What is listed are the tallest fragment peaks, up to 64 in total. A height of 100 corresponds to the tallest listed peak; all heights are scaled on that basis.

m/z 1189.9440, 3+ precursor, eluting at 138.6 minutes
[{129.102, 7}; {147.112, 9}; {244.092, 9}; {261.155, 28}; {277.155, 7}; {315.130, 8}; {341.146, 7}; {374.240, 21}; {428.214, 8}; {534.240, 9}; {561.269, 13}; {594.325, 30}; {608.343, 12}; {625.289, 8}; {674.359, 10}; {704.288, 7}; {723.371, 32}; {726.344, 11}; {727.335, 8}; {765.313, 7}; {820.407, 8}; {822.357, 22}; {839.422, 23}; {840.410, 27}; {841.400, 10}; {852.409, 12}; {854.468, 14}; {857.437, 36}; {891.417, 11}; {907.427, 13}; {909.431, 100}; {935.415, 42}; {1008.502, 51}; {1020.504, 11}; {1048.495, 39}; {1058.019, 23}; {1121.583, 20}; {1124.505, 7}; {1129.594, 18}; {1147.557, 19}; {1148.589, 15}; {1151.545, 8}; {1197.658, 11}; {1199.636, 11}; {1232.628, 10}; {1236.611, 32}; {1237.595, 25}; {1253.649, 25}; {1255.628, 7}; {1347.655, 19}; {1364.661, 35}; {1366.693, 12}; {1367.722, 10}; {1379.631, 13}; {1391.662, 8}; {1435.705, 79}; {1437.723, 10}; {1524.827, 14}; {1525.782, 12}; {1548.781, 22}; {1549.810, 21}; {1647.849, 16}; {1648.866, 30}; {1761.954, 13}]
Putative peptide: EALQNSTLPM(+15.99)FGTC(+57.02)AGLIVLAQDIVGEEGYLNK
Confidence: very likely
Runners-up: none
Modified residues: oxidation on M10 and carbamidomethylation on C14; Molecular formula: C156H251N39O52S2; Calculated mass: 3566.7637 Da; Precursor mass error: +13.0 ppm; Bond coverage: 15 of 32; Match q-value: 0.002; Protein: Pyridoxal 5'-phosphate synthase subunit PdxT (pdxT, Q99W83); Residues: 62-94; Organism: Staphylococcus aureus; Residues whose order the peaks leave open: E1-L8, P9-I18, G29-Y30
Assigned peaks:
mz,ion
129.102,y1-H2O
147.112,y1
244.092,int(QD)
261.155,y2
277.155,int(YL)
315.130,int(AQD)
374.240,y3
428.214,int(LAQD)
594.325,y5
625.289,b6-H2O
723.371,y6
726.344,b7-H2O
839.422,b8-H2O
840.410,b8-NH3
852.409,y7
857.437,b8
891.417,y8-H2O
909.431,y8
1008.502,y9
1121.583,y10
1236.611,y11
1364.661,y12
1435.705,y13
1548.781,y14
1647.849,y15
1648.866,y15 iso1

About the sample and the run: This one is from Staphylococcus aureus. The protease used was trypsin. The experiment used Orbitrap Fusion Lumos as its mass spectrometer.